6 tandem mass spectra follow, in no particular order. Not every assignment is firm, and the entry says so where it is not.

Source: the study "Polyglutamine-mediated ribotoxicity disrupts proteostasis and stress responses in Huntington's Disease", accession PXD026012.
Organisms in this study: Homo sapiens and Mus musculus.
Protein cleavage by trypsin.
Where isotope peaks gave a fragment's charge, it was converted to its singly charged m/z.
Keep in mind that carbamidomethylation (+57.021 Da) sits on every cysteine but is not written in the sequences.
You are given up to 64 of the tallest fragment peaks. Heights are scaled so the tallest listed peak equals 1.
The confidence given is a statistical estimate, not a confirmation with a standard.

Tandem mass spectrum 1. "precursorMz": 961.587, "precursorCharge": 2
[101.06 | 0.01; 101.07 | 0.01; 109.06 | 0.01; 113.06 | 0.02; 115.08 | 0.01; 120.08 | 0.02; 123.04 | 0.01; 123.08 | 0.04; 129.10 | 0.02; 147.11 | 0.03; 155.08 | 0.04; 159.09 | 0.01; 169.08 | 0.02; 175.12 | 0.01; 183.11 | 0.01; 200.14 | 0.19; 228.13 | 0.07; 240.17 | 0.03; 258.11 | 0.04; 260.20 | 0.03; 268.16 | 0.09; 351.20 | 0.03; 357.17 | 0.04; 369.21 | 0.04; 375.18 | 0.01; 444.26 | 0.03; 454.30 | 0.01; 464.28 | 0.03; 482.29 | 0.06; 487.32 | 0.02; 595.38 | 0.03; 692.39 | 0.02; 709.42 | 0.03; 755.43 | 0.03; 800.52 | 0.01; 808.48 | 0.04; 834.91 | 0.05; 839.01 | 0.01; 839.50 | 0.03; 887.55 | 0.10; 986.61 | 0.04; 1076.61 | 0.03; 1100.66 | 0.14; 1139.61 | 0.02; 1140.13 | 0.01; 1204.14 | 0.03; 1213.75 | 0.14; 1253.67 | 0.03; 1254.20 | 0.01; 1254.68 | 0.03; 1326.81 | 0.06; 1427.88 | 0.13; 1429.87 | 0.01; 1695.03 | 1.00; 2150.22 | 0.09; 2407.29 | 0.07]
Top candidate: NIPGITLLNVSK[Lactyl]LNILK, 0.75
Precursor neutral mass: 1921.159 Da
Peak identities:
[101.06 | 0.01 unassigned; 101.07 | 0.01 unassigned; 109.06 | 0.01 unassigned; 113.06 | 0.02 unassigned; 115.08 | 0.01 unassigned; 120.08 | 0.02 unassigned; 123.04 | 0.01 unassigned; 123.08 | 0.04 unassigned; 129.10 | 0.02 y1-H2O; 147.11 | 0.03 y1; 155.08 | 0.04 internal PG; 159.09 | 0.01 unassigned; 169.08 | 0.02 unassigned; 175.12 | 0.01 unassigned; 183.11 | 0.01 unassigned; 200.14 | 0.19 a2; 228.13 | 0.07 b2; 240.17 | 0.03 unassigned; 258.11 | 0.04 unassigned; 260.20 | 0.03 y2; 268.16 | 0.09 internal IPG; 351.20 | 0.03 unassigned; 357.17 | 0.04 unassigned; 369.21 | 0.04 internal PGIT; 375.18 | 0.01 unassigned; 444.26 | 0.03 unassigned; 454.30 | 0.01 internal LNIL; 464.28 | 0.03 unassigned; 482.29 | 0.06 internal PGITL; 487.32 | 0.02 y4; 595.38 | 0.03 internal PGITLL; 692.39 | 0.02 b7-NH3; 709.42 | 0.03 b7; 755.43 | 0.03 unassigned; 800.52 | 0.01 y6; 808.48 | 0.04 unassigned; 834.91 | 0.05 unassigned; 839.01 | 0.01 y15-H2O++; 839.50 | 0.03 y15-NH3++; 887.55 | 0.10 y7; 986.61 | 0.04 y8; 1076.61 | 0.03 unassigned; 1100.66 | 0.14 y9; 1139.61 | 0.02 unassigned; 1140.13 | 0.01 unassigned; 1204.14 | 0.03 unassigned; 1213.75 | 0.14 y10; 1253.67 | 0.03 unassigned; 1254.20 | 0.01 unassigned; 1254.68 | 0.03 unassigned; 1326.81 | 0.06 y11; 1427.88 | 0.13 y12; 1429.87 | 0.01 unassigned; 1695.03 | 1.00 y15; 2150.22 | 0.09 unassigned; 2407.29 | 0.07 unassigned]

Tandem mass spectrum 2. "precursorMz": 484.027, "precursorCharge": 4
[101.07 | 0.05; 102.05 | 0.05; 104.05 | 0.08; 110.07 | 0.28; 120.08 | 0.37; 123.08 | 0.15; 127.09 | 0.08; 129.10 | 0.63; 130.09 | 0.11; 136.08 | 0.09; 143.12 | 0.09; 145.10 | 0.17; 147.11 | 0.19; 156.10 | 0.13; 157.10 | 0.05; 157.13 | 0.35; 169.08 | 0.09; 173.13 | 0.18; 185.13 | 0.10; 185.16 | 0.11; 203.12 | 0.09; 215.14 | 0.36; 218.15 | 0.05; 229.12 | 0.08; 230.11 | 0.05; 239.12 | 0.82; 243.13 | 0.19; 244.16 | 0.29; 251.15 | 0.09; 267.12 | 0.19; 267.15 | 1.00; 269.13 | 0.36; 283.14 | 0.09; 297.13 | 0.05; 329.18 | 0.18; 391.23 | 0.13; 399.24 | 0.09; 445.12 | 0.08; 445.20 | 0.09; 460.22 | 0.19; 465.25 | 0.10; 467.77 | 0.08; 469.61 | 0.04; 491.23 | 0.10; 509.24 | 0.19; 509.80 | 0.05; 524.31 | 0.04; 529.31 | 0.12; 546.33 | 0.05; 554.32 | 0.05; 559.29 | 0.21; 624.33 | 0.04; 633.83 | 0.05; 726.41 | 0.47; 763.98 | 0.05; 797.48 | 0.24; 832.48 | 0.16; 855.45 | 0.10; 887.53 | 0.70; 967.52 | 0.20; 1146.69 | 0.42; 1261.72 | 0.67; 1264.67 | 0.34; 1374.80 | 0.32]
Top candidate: K[Lactyl]QMVIDVLHPGKATVPK, 0.75
Precursor neutral mass: 1932.079 Da
Peak identities:
[101.07 | 0.05 imm(Q); 102.05 | 0.05 unassigned; 104.05 | 0.08 imm(M); 110.07 | 0.28 imm(H); 120.08 | 0.37 unassigned; 123.08 | 0.15 unassigned; 127.09 | 0.08 unassigned; 129.10 | 0.63 y1-H2O; 130.09 | 0.11 y1-NH3; 136.08 | 0.09 unassigned; 143.12 | 0.09 unassigned; 145.10 | 0.17 unassigned; 147.11 | 0.19 y1; 156.10 | 0.13 unassigned; 157.10 | 0.05 unassigned; 157.13 | 0.35 unassigned; 169.08 | 0.09 unassigned; 173.13 | 0.18 a1; 185.13 | 0.10 unassigned; 185.16 | 0.11 unassigned; 203.12 | 0.09 unassigned; 215.14 | 0.36 unassigned; 218.15 | 0.05 unassigned; 229.12 | 0.08 unassigned; 230.11 | 0.05 unassigned; 239.12 | 0.82 unassigned; 243.13 | 0.19 unassigned; 244.16 | 0.29 y2; 251.15 | 0.09 unassigned; 267.12 | 0.19 unassigned; 267.15 | 1.00 unassigned; 269.13 | 0.36 unassigned; 283.14 | 0.09 unassigned; 297.13 | 0.05 unassigned; 329.18 | 0.18 b2; 391.23 | 0.13 unassigned; 399.24 | 0.09 y8++; 445.12 | 0.08 unassigned; 445.20 | 0.09 unassigned; 460.22 | 0.19 b3; 465.25 | 0.10 unassigned; 467.77 | 0.08 y9++; 469.61 | 0.04 unassigned; 491.23 | 0.10 unassigned; 509.24 | 0.19 unassigned; 509.80 | 0.05 unassigned; 524.31 | 0.04 unassigned; 529.31 | 0.12 unassigned; 546.33 | 0.05 unassigned; 554.32 | 0.05 internal PGKATV; 559.29 | 0.21 b4; 624.33 | 0.04 unassigned; 633.83 | 0.05 unassigned; 726.41 | 0.47 unassigned; 763.98 | 0.05 unassigned; 797.48 | 0.24 y8; 832.48 | 0.16 unassigned; 855.45 | 0.10 unassigned; 887.53 | 0.70 unassigned; 967.52 | 0.20 unassigned; 1146.69 | 0.42 y11; 1261.72 | 0.67 y12; 1264.67 | 0.34 unassigned; 1374.80 | 0.32 y13]

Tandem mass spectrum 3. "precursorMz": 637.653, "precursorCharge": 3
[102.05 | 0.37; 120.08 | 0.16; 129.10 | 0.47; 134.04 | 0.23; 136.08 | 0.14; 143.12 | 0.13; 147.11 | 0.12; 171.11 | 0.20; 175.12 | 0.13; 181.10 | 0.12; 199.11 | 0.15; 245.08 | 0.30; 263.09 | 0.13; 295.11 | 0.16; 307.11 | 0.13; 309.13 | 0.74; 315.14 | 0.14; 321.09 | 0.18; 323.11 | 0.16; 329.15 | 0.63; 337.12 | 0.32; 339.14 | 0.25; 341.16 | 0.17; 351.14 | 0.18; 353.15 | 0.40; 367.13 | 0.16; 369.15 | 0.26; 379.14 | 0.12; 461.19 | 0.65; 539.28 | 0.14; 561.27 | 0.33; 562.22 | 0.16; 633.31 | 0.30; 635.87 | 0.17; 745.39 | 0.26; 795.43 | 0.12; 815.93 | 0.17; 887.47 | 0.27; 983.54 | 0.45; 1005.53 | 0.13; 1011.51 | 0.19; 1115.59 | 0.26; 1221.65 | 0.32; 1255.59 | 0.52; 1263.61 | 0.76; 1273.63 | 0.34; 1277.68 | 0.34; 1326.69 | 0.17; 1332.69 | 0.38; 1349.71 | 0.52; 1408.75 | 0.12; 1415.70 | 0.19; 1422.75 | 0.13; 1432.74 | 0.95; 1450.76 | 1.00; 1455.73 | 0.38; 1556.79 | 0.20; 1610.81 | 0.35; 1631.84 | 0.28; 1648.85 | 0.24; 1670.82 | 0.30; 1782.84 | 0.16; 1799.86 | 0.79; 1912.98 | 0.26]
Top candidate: none found
Precursor neutral mass: 1909.937 Da

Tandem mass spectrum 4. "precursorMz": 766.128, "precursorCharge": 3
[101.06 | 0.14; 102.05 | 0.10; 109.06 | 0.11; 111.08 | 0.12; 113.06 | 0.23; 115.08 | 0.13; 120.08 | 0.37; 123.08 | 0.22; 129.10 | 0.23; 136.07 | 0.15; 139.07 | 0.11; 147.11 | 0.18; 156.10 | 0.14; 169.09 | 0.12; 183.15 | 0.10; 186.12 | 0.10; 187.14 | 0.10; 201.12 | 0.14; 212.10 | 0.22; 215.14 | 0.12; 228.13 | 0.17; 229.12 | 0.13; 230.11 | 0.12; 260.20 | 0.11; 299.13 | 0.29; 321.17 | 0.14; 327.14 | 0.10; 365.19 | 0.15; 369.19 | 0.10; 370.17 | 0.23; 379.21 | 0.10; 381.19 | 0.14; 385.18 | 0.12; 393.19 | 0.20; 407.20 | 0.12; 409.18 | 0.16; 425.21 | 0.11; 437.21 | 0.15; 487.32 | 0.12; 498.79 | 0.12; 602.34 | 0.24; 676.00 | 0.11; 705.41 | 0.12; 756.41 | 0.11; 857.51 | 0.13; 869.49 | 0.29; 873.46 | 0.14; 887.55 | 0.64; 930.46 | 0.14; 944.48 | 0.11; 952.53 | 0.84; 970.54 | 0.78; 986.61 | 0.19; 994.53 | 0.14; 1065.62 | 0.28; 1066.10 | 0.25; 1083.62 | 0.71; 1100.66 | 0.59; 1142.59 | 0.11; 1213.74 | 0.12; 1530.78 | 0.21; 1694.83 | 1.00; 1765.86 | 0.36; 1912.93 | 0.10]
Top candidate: AFRNIPGITLLNVSK[Lactyl]LNILK, 0.75
Precursor neutral mass: 2295.362 Da
Peak identities:
[101.06 | 0.14 unassigned; 102.05 | 0.10 unassigned; 109.06 | 0.11 unassigned; 111.08 | 0.12 unassigned; 113.06 | 0.23 unassigned; 115.08 | 0.13 unassigned; 120.08 | 0.37 imm(F); 123.08 | 0.22 unassigned; 129.10 | 0.23 y1-H2O; 136.07 | 0.15 unassigned; 139.07 | 0.11 unassigned; 147.11 | 0.18 y1; 156.10 | 0.14 unassigned; 169.09 | 0.12 unassigned; 183.15 | 0.10 unassigned; 186.12 | 0.10 unassigned; 187.14 | 0.10 y3++; 201.12 | 0.14 unassigned; 212.10 | 0.22 unassigned; 215.14 | 0.12 internal IT; 228.13 | 0.17 internal NI; 229.12 | 0.13 unassigned; 230.11 | 0.12 unassigned; 260.20 | 0.11 y2; 299.13 | 0.29 unassigned; 321.17 | 0.14 unassigned; 327.14 | 0.10 unassigned; 365.19 | 0.15 unassigned; 369.19 | 0.10 unassigned; 370.17 | 0.23 unassigned; 379.21 | 0.10 unassigned; 381.19 | 0.14 unassigned; 385.18 | 0.12 unassigned; 393.19 | 0.20 unassigned; 407.20 | 0.12 unassigned; 409.18 | 0.16 unassigned; 425.21 | 0.11 unassigned; 437.21 | 0.15 unassigned; 487.32 | 0.12 y4; 498.79 | 0.12 unassigned; 602.34 | 0.24 b5; 676.00 | 0.11 unassigned; 705.41 | 0.12 b13++; 756.41 | 0.11 b7; 857.51 | 0.13 unassigned; 869.49 | 0.29 b8; 873.46 | 0.14 unassigned; 887.55 | 0.64 y7; 930.46 | 0.14 unassigned; 944.48 | 0.11 unassigned; 952.53 | 0.84 b9-H2O; 970.54 | 0.78 b9; 986.61 | 0.19 y8; 994.53 | 0.14 unassigned; 1065.62 | 0.28 b10-H2O; 1066.10 | 0.25 unassigned; 1083.62 | 0.71 b10; 1100.66 | 0.59 y9; 1142.59 | 0.11 unassigned; 1213.74 | 0.12 y10; 1530.78 | 0.21 unassigned; 1694.83 | 1.00 unassigned; 1765.86 | 0.36 unassigned; 1912.93 | 0.10 unassigned]

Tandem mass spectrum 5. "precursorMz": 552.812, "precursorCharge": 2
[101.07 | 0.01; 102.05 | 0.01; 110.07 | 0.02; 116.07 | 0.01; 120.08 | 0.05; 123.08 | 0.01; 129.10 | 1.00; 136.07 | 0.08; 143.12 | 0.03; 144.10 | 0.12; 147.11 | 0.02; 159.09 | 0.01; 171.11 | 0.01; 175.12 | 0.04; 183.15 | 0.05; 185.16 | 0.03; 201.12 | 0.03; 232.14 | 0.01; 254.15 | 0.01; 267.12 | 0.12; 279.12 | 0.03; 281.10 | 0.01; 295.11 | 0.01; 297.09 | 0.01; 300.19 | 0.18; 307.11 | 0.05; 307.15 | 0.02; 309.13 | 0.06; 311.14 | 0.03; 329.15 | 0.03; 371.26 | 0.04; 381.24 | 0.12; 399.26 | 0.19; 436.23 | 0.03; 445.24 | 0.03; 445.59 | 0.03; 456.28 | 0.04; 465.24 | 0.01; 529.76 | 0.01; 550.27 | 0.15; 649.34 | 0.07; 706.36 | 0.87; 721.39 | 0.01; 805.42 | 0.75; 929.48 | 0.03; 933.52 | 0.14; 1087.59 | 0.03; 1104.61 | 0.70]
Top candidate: VK[Lactyl]VGVNGFGR, 0.45
Precursor neutral mass: 1103.609 Da
Peak identities:
[101.07 | 0.01 unassigned; 102.05 | 0.01 unassigned; 110.07 | 0.02 unassigned; 116.07 | 0.01 unassigned; 120.08 | 0.05 imm(F); 123.08 | 0.01 unassigned; 129.10 | 1.00 unassigned; 136.07 | 0.08 unassigned; 143.12 | 0.03 unassigned; 144.10 | 0.12 unassigned; 147.11 | 0.02 unassigned; 159.09 | 0.01 unassigned; 171.11 | 0.01 unassigned; 175.12 | 0.04 y1; 183.15 | 0.05 unassigned; 185.16 | 0.03 unassigned; 201.12 | 0.03 unassigned; 232.14 | 0.01 y2; 254.15 | 0.01 unassigned; 267.12 | 0.12 unassigned; 279.12 | 0.03 unassigned; 281.10 | 0.01 unassigned; 295.11 | 0.01 unassigned; 297.09 | 0.01 unassigned; 300.19 | 0.18 b2; 307.11 | 0.05 unassigned; 307.15 | 0.02 unassigned; 309.13 | 0.06 unassigned; 311.14 | 0.03 unassigned; 329.15 | 0.03 unassigned; 371.26 | 0.04 a3; 381.24 | 0.12 b3-H2O; 399.26 | 0.19 b3; 436.23 | 0.03 y4; 445.24 | 0.03 unassigned; 445.59 | 0.03 unassigned; 456.28 | 0.04 b4; 465.24 | 0.01 unassigned; 529.76 | 0.01 unassigned; 550.27 | 0.15 y5; 649.34 | 0.07 y6; 706.36 | 0.87 y7; 721.39 | 0.01 unassigned; 805.42 | 0.75 y8; 929.48 | 0.03 unassigned; 933.52 | 0.14 unassigned; 1087.59 | 0.03 unassigned; 1104.61 | 0.70 precursor]

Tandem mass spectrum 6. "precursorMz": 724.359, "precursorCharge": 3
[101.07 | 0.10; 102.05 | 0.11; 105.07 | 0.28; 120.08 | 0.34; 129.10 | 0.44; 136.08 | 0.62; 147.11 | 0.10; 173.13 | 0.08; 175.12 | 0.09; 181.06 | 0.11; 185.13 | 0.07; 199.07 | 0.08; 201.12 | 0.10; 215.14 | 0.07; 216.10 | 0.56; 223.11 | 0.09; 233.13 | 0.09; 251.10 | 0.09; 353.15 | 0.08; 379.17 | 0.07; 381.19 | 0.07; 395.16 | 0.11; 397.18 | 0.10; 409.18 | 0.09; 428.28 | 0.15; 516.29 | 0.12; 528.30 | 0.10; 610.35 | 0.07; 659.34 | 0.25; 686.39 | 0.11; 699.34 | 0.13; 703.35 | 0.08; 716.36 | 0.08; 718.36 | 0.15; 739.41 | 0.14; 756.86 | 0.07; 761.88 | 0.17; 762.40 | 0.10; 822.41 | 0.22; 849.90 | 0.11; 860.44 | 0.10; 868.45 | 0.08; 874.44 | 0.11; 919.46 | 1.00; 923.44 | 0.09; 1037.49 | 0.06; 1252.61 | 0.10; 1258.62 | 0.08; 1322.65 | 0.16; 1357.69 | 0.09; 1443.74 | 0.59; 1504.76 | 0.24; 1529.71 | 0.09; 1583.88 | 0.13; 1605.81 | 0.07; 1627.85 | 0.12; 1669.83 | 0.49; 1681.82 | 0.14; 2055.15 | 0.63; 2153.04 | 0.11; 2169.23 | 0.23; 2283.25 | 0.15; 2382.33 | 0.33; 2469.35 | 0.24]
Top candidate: not identified
Precursor neutral mass: 2170.055 Da